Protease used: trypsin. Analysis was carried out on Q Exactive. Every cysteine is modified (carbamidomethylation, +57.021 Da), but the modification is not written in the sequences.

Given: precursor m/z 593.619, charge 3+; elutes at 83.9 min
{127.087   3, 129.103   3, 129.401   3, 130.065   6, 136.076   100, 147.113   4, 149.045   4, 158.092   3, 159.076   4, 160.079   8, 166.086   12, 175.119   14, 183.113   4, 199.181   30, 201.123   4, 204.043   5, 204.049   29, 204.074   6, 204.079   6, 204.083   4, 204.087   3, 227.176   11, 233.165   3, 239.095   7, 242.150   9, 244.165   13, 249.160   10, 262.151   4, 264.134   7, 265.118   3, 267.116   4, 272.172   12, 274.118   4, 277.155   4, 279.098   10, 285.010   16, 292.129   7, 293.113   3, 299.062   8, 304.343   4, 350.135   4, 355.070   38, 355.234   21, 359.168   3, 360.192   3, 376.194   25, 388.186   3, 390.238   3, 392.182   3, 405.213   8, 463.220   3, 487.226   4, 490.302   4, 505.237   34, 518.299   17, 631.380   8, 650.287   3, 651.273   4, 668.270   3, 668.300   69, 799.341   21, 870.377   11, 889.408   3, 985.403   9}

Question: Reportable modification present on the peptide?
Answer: No reportable modification.

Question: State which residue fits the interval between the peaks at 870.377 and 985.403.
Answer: The peaks are 115.026 apart, matching aspartate (D) with residue mass 115.027.

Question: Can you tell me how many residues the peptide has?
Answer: 14 amino acid residues.

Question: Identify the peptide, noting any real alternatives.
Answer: LIQYIYDAMYENSR, 0.99

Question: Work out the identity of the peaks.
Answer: 175.119 -> y1+; 262.151 -> y2+; 376.194 -> y3+; 505.237 -> y4+; 668.300 -> y5+; 799.341 -> y6+; 870.377 -> y7+; 985.403 -> y8+; 227.176 -> b2+; 355.234 -> b3+; 518.299 -> b4+; 631.380 -> b5+; 158.092 -> y1-NH3+; 359.168 -> y3-NH3+; 487.226 -> y4-H2O+; 650.287 -> y5-H2O+; 651.273 -> y5-NH3+; 199.181 -> a2+; 490.302 -> a4+; 242.150 -> internal IQ; 249.160 -> internal YI-CO; 264.134 -> internal QY-CO; 265.118 -> internal YE-CO; 277.155 -> internal YI; 279.098 -> internal YD; 292.129 -> internal QY; 293.113 -> internal YE; 350.135 -> internal YDA; 392.182 -> internal IYD; 405.213 -> internal IQY; 463.220 -> internal IYDA; 136.076 -> imm. Y

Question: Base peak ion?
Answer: The signal at m/z 136.076 is annotated imm. Y: the immonium ion of tyrosine.

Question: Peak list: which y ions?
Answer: y1, y2, y3, y4, y5, y6, y7 and y8.